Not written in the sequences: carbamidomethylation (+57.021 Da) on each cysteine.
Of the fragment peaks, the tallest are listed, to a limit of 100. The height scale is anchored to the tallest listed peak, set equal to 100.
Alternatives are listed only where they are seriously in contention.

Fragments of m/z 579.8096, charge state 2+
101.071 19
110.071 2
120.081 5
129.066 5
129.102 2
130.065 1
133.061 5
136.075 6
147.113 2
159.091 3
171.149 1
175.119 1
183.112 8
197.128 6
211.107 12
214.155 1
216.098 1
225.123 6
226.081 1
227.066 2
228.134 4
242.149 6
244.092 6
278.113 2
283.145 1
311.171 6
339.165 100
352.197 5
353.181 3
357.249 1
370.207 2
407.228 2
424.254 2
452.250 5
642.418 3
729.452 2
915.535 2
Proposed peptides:
1) DQWSPALTLK: very likely, 90%
Modifications: none; Monoisotopic mass: 1157.6081 Da; Precursor error: -3.0 ppm; Protein match: Ubiquitin-conjugating enzyme E2 27 (UBC27, Q9FI61); Organism: Arabidopsis thaliana; Measured neutral mass: 1157.605 Da; Stretches of unproven order: D1-Q2, P5-L9
Ions assigned:
ion	m/z
imm. Q	101.071
y1-H2O	129.102
y1	147.113
imm. W	159.091
a2	216.098
b2-H2O	226.081
b2-NH3	227.066
b2	244.092
y6	642.418
y7	729.452
y8	915.535

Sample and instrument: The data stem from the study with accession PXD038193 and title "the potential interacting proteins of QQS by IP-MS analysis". The specimen is from Arabidopsis thaliana. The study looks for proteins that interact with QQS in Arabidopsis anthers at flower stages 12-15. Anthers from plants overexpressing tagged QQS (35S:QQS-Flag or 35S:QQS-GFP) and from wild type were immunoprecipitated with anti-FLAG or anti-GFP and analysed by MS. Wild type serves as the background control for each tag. Sample conditions: material: anthers; time: flower stage 12-15; genotype: wild type; extract: anti-FLAG immunoprecipitation. Proteolysis: trypsin. Which instrument and fragmentation? LTQ and HCD.